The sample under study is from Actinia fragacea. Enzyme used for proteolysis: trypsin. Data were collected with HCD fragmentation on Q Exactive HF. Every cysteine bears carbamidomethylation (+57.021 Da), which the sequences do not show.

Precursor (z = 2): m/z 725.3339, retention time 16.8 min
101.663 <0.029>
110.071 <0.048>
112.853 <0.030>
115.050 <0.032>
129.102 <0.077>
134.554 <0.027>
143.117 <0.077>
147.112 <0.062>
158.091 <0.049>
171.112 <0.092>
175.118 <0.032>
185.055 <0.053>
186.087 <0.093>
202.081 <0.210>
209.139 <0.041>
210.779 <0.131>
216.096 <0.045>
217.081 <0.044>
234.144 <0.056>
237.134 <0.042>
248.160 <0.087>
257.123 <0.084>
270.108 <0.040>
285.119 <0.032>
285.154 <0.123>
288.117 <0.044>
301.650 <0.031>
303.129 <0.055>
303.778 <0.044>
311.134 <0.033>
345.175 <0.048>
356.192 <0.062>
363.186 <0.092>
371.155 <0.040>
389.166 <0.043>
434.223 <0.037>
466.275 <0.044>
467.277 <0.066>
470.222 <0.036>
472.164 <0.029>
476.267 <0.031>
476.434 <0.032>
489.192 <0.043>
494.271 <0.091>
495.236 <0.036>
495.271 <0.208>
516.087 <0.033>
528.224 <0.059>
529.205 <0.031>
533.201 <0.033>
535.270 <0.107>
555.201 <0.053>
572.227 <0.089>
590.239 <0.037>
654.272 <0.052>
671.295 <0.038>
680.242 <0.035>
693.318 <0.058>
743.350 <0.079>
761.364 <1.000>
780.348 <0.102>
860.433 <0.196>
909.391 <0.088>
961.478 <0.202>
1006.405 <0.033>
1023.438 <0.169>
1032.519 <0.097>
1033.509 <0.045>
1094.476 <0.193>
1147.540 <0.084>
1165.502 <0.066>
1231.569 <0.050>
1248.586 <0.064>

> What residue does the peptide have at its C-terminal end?
Lysine, i.e. K.

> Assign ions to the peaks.
147.112 y1 +K, 248.160 y2 +T, 363.186 y3 +D, 476.267 y4 +L, 693.318 y6 +GC, 780.348 y7 +S, 909.391 y8 +E, 1023.438 y9 +N, 1094.476 y10 +A, 1165.502 y11 +A, 171.112 b2 +VA, 285.154 b3 +N, 356.192 b4 +A, 129.102 y1-H2O, 345.175 y3-H2O, 1006.405 y9-NH3, 143.117 a2, 257.123 internal-ANA

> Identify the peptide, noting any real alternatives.
- VANAANESGCLDTK, probability 99%

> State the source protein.
serine--tRNA ligase (LOC116300296, A0A6P8IA72, Actinia tenebrosa), residues 489 to 502.